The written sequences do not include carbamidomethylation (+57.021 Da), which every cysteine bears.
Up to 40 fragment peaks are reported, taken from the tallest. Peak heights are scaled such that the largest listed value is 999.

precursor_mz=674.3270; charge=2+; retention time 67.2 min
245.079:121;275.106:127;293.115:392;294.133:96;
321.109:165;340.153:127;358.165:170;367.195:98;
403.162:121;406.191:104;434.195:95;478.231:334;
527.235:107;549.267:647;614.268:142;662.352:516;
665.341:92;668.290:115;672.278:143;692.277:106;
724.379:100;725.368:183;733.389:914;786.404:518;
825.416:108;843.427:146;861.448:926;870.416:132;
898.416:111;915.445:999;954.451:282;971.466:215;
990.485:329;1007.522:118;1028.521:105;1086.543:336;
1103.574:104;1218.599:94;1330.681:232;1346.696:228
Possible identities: {"EDLEQALAMAEK": "99%"}
Modified residues: none
Chemical formula: C56H94N14O22S
Share of listed intensity explained: 51%
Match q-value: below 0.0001
From protein: Clusterin (CLU, A0A673W7W8)
Neutral mass: 1346.639 Da
Fragment matches:
  478.231 y4
  549.267 y5
  662.352 y6
  733.389 y7
  367.195 y7++
  861.448 y8
  990.485 y9
  1103.574 y10
  1218.599 y11
  245.079 b2
  870.416 b8
  843.427 y8-H2O
  1086.543 y10-NH3
  340.153 b3-H2O
  668.290 b6-H2O
  403.162 internal AMAE

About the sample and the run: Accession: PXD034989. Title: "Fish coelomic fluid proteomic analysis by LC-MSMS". Proteins were subjected to digestion with trypsin. The measurements were made on timsTOF Pro.